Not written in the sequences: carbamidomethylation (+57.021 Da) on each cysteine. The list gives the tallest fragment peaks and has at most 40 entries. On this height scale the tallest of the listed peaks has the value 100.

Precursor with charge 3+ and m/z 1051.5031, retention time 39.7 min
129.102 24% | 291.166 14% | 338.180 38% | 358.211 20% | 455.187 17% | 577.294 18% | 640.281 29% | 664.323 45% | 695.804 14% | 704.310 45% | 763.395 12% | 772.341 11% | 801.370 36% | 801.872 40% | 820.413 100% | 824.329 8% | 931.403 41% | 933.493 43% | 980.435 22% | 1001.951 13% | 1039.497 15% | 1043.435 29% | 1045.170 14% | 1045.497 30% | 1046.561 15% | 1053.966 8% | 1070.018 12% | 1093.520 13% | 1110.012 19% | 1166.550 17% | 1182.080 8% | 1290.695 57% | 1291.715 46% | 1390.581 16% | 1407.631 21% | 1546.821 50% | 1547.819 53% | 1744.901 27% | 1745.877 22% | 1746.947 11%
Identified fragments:
y3+ +SGK	291.166
y7+	577.294
y8+ +S	664.323
y9+ +V	763.395
y10+ +G	820.413
y11+ +I	933.493
y14+ +PFL	1290.695
y19+	1744.901
b18++	980.435
b19++ +F	1053.966
y1-H2O+	129.102
y24-NH3++	1182.080
b12-H2O+	1390.581
b12-H2O++	695.804
precursor-H2O+++	1045.497
internal PFL	358.211
internal PNGGE	455.187
Peptide call: [Acetyl]-GDSEQTLQNHQQPNGGEPFLIGVSGGTASGK
Probability correct: 0.90
Calculated mass: 3151.4806 Da; Precursor mass error: +2.2 ppm; Matched intensity: 44%; Backbone bonds with an ion: 10 of 30; From protein: Uridine-cytidine kinase 2 (UCK2, Q9BZX2); Protein positions: 3-33; Observed mass: 3151.487 Da; Residues the ladder does not order: G1-Q12, P13-E17, G25-A28, S29-K31

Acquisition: Organism of origin: Homo sapiens. Precursor fragmentation: HCD.